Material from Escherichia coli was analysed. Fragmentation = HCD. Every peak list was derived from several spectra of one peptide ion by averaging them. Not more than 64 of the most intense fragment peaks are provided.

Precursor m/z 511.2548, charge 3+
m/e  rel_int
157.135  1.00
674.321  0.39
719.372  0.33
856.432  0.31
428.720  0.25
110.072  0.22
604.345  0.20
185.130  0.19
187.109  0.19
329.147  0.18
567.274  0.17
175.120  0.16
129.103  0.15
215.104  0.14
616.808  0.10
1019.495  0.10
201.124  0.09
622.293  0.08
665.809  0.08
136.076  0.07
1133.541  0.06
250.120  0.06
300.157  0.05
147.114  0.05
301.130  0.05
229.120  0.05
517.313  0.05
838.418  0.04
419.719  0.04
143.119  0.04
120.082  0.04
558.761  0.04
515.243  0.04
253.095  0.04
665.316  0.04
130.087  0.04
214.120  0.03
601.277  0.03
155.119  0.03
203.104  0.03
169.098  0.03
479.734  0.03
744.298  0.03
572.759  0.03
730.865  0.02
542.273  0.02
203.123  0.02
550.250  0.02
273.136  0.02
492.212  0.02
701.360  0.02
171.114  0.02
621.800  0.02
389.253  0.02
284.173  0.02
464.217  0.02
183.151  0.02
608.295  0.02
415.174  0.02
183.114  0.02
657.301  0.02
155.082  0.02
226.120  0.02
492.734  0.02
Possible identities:
* AIDVNYHDSGATIR (almost certain)
Modified residues: none | Chemical formula: C65H102N20O23 | Intensity explained: 84% | Bond coverage: 11 of 13 | Order not shown by the fragments: G10-A11, T12-I13
Assignments: y1+ at 175.120 | y3+ at 389.253 | y5+ at 517.313 | y6+ at 604.345 | y7+ at 719.372 | y8+ at 856.432 | y8++ at 428.720 | y9+ at 1019.495 | y10+ at 1133.541 | y10++ at 567.274 | y11++ at 616.808 | y12++ at 674.321 | y13++ at 730.865 | b2+ at 185.130 | b3+ at 300.157 | y7-H2O+ at 701.360 | y8-H2O+ at 838.418 | y8-H2O++ at 419.719 | y10-NH3++ at 558.761 | y11-NH3++ at 608.295 | y12-H2O++ at 665.316 | y12-NH3++ at 665.809 | a2+ at 157.135 | int DV-CO at 187.109 | int ID-CO at 201.124 | int VN at 214.120 | int DV at 215.104 | int ID at 229.120 | int HD at 253.095 | int YH-CO at 273.136 | int YH at 301.130 | int DVN at 329.147 | int NYH at 415.174 | int DVNY at 492.212 | Imm-H at 110.072 | Imm-Y at 136.076